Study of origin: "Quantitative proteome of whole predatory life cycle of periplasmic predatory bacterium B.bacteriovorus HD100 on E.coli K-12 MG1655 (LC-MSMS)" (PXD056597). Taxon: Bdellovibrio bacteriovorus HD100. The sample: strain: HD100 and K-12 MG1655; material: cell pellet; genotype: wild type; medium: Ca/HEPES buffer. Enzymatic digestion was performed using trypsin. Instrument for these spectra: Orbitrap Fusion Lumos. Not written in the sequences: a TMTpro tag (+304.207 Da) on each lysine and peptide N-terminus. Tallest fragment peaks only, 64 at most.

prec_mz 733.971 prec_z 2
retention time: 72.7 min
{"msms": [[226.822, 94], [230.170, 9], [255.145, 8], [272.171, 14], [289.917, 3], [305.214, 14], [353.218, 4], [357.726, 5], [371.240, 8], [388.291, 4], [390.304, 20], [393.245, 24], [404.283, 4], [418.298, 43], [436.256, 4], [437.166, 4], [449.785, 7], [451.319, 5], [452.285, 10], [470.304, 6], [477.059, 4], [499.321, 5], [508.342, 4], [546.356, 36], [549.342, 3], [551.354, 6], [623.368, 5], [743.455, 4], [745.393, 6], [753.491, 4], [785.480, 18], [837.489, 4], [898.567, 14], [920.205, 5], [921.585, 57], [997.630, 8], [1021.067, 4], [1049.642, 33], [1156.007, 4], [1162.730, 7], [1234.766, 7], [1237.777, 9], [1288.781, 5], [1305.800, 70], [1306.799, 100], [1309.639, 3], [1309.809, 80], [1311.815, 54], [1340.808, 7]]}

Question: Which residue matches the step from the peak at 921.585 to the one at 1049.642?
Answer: Peak-to-peak difference 128.057; matches glutamine (Q), residue mass 128.059.

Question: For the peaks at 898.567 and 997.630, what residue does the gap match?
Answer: A residue mass of 99.068, that of valine (V), matches the observed gap of 99.063.

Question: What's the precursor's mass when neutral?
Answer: A neutral mass of 1465.927 Da follows from (m/z − 1.00728) × 2.

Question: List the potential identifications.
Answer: IQPAAIVVVPR
How sure: 0.99

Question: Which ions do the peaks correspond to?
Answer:
y2-NH3	255.145
y2	272.171
whole tag	305.214
PAAI internal	353.218
y3	371.240
a1	390.304
b1	418.298
PAAIV internal	452.285
y4	470.304
b2	546.356
PAAIVV internal	551.354
y7	753.491
b5	785.480
b6	898.567
y9	921.585
b7	997.630
y10	1049.642

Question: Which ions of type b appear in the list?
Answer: b1, b2, b5, b6 and b7.

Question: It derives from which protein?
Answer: Hxdroxypyruvate reductase (Bd3195, Q6MIG3), residues 44 to 54.

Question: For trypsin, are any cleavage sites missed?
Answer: Missed sites: 0.

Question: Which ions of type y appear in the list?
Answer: y2, y3, y4, y7, y9 and y10.